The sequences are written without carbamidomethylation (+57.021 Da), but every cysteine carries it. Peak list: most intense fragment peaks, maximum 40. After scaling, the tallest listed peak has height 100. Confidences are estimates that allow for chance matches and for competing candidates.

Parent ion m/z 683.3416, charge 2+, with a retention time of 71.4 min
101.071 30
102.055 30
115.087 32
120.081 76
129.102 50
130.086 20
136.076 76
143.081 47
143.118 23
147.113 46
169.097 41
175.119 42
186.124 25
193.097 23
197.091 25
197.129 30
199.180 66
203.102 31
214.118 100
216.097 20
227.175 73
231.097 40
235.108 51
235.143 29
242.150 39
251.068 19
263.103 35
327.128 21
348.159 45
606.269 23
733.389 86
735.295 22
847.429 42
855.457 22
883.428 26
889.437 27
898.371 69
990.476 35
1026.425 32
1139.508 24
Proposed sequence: LLLQYEACAER
Chance of being right: 90%
Mods: only the fixed ones
Calculated mass: 1364.6758 Da
Precursor mass error: -5.3 ppm
Intensity explained: 31%
Cleavages seen: 6 of 10
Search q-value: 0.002
Source protein: Cytochrome b-c1 complex subunit 6 (D9Q98_006828, A0A9D4TIZ5)
Position in protein: 24-34
Species: Chlorella vulgaris
Measured neutral mass: 1364.669 Da
Order taken from the database: A7-E10
Peak annotations:
101.071 30 immonium Q
102.055 30 immonium E
115.087 32 none
120.081 76 none
129.102 50 none
130.086 20 none
136.076 76 immonium Y
143.081 47 none
143.118 23 none
147.113 46 none
169.097 41 none
175.119 42 y1
186.124 25 none
193.097 23 none
197.091 25 none
197.129 30 none
199.180 66 a2
203.102 31 none
214.118 100 none
216.097 20 none
227.175 73 b2
231.097 40 none
235.108 51 none
235.143 29 none
242.150 39 none
251.068 19 none
263.103 35 none
327.128 21 none
348.159 45 none
606.269 23 y5
733.389 86 none
735.295 22 y6
847.429 42 none
855.457 22 none
883.428 26 none
889.437 27 none
898.371 69 y7
990.476 35 none
1026.425 32 y8
1139.508 24 y9

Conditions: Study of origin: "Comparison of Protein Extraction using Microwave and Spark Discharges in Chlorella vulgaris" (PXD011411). The material is from Chlorella vulgaris. Conditions of this sample: material: whole cells; treatment: spark discharge; extract: pellet; time: directly processed. Proteins were digested with trypsin. The spectra come from Q Exactive, and fragmentation was by HCD.